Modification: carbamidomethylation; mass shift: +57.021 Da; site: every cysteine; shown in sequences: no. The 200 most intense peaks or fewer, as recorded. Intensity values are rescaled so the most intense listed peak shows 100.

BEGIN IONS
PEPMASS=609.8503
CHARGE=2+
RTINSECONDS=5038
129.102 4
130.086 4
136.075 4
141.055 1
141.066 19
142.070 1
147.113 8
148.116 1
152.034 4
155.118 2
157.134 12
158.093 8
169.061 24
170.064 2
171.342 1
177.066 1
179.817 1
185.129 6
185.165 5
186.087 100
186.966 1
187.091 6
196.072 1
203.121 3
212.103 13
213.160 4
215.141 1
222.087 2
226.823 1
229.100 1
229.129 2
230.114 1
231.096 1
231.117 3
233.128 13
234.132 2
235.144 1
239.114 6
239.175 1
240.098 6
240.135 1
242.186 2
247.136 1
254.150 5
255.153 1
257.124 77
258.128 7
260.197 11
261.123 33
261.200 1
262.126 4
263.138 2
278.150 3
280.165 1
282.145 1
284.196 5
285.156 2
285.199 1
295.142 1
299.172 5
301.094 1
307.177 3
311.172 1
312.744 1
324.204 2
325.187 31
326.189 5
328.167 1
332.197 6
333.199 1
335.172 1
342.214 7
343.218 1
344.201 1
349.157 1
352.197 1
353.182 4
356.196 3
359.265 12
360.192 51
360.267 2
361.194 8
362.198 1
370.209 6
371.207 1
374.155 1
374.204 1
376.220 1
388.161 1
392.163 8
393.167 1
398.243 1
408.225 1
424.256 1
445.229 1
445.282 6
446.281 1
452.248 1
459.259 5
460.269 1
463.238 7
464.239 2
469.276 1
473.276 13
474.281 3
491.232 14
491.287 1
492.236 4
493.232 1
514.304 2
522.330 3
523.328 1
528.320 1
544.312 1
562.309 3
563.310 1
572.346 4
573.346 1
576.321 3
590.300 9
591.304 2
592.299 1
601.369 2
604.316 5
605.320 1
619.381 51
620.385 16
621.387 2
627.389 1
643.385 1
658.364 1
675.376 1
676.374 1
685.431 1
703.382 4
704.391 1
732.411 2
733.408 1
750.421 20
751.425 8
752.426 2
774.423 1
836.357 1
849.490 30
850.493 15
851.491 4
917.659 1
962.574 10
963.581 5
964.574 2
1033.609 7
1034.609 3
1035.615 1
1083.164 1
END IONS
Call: ANAIVMPYVIK
Assignment confidence: confident, 99%
Next best: n/a
Mods: none; Formula: C57H95N13O14S; Precursor error: +1.5 ppm; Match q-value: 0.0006
Peaks accounted for:
129.102 y1-H2O
130.086 y1-NH3
136.075 imm(Y)
147.113 y1
148.116 y1 isotope
157.134 int(AI-CO)
158.093 a2
169.061 b2-NH3
170.064 b2-NH3 isotope
185.129 int(AI)
185.165 int(IV-CO)
186.087 b2
187.091 b2 isotope
203.121 int(VM-CO)
213.160 int(IV)
229.100 int(MP)
229.129 a3
231.117 int(VM)
233.128 int(PY-CO)
234.132 int(PY-CO) isotope
235.144 int(YV-CO)
239.114 b3-H2O
240.098 b3-NH3
242.186 y2-H2O
257.124 b3
258.128 b3 isotope
260.197 y2
261.123 int(PY)
261.200 y2 isotope
262.126 int(PY) isotope
263.138 int(YV)
284.196 int(AIV)
285.199 int(AIV) isotope
299.172 int(NAI)
328.167 int(VMP)
342.214 a4
343.218 a4 isotope
344.201 int(IVM)
352.197 b4-H2O
353.182 b4-NH3
359.265 y3
360.192 int(PYV)
360.267 y3 isotope
361.194 int(PYV) isotope
362.198 int(PYV) 2nd isotope
370.209 b4
392.163 int(MPY)
393.167 int(MPY) isotope
452.248 b5-NH3
469.276 b5
473.276 y8-NH3++
491.232 int(VMPY)
492.236 int(VMPY) isotope
522.330 y4
523.328 y4 isotope
619.381 y5
620.385 y5 isotope
621.387 y5 2nd isotope
750.421 y6
751.425 y6 isotope
752.426 y6 2nd isotope
849.490 y7
850.493 y7 isotope
851.491 y7 2nd isotope
962.574 y8
963.581 y8 isotope
1033.609 y9
1034.609 y9 isotope
1035.615 y9 2nd isotope

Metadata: Sample details: organism: Clostridium kluyveri-dominated enrichment culture; material: cell pellet; medium: mineral medium. The proteins had been digested by trypsin. The measurements used Q Exactive as the mass spectrometer and HCD for fragmentation.